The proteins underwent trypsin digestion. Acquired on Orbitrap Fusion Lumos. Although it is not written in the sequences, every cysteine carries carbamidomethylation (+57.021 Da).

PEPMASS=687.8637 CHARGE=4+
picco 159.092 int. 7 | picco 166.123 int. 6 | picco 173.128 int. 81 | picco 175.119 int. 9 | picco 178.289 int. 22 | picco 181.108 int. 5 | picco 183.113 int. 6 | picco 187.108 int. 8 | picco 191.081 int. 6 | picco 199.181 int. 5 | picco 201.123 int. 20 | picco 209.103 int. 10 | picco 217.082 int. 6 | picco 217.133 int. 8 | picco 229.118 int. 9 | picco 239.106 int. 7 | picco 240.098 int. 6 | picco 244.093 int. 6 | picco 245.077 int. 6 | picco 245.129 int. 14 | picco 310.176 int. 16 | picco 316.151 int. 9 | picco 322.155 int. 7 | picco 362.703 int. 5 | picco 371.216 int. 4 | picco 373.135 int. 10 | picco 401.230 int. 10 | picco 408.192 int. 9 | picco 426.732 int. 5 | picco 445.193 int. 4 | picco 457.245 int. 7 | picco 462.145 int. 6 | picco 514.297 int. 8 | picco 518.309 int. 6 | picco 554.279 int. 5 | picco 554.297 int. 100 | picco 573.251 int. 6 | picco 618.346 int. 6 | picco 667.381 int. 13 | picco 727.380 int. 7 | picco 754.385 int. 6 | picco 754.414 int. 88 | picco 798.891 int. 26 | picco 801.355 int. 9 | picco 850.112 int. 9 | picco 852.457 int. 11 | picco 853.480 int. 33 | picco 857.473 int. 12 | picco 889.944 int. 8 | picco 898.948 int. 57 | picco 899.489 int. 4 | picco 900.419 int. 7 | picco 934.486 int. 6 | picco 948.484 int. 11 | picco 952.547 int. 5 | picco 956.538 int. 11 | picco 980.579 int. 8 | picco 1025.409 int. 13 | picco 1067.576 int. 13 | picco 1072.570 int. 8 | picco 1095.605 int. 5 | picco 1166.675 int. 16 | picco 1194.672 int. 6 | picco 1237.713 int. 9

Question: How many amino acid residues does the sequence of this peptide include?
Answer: The peptide is 24 residues long.

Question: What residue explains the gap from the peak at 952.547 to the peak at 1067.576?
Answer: They sit 115.029 apart, and that matches aspartate (D) (residue mass 115.027).

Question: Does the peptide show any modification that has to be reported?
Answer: No, none.

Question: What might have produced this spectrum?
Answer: SIDEQEDKPLKVEGIDVVSLPFYK
Certainty: 99%
Also possible: none

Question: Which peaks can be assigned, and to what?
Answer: a2 = 173.128 | b2-H2O = 183.113 | internal VS = 187.108 | b2 = 201.123 | internal DE-CO = 217.082 | internal PF-CO = 217.133 | internal ID = 229.118 | internal DE = 245.077 | internal PF = 245.129 | y2 = 310.176 | b3 = 316.151 | internal DEQ = 373.135 | internal PFY = 408.192 | b4 = 445.193 | y3 = 457.245 | y4 = 554.297 | b5 = 573.251 | y5 = 667.381 | y6 = 754.414 | y22+++ = 850.112 | y7 = 853.480 | b16-H2O++ = 889.944 | b16++ = 898.948 | b17++ = 948.484 | y8 = 952.547 | y9 = 1067.576

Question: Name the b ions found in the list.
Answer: b2, b3, b4, b5, b16 and b17.